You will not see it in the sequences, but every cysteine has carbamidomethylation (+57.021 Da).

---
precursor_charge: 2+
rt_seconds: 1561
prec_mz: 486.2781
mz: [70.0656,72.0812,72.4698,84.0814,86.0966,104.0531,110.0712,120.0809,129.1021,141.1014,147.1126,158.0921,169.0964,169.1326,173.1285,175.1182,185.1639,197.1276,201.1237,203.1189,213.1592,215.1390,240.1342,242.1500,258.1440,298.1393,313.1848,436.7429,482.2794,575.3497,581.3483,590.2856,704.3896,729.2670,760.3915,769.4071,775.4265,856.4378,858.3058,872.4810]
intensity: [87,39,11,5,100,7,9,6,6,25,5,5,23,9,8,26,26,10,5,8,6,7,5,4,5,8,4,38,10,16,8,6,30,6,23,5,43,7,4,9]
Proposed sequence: VPAESTVLR (prob. 99%)
Formula: C42H74N12O14
Error: -3.2 ppm
Share of listed intensity explained: 77%
Bonds covered: 5 of 8
Neutral mass: 970.542 Da
Ions assigned:
- 70.0656: immonium P
- 72.0812: immonium V
- 86.0966: immonium L/I
- 141.1014: int PA-CO
- 158.0921: y1-NH3
- 169.0964: int PA
- 169.1326: a2
- 173.1285: int TV-CO
- 175.1182: y1
- 185.1639: int VL-CO
- 197.1276: b2
- 201.1237: int TV
- 213.1592: int VL
- 298.1393: int PAE
- 436.7429: y8(2+)
- 575.3497: y5
- 704.3896: y6
- 775.4265: y7
- 872.4810: y8

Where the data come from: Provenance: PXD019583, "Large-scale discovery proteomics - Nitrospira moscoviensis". Biological source: Nitrospira moscoviensis. Recorded for this sample: run type: fraction series; strain: M-1; genome: NZ_CP011801.1; material: cells; medium: NOB mineral salts medium with nitrite; setting: membrane bioreactor, steady state; extract: soluble protein fraction, high pH reversed-phase fractionated; fraction: high pH fraction 8. Proteins were cut into peptides with trypsin. Spectrometer: Q Exactive.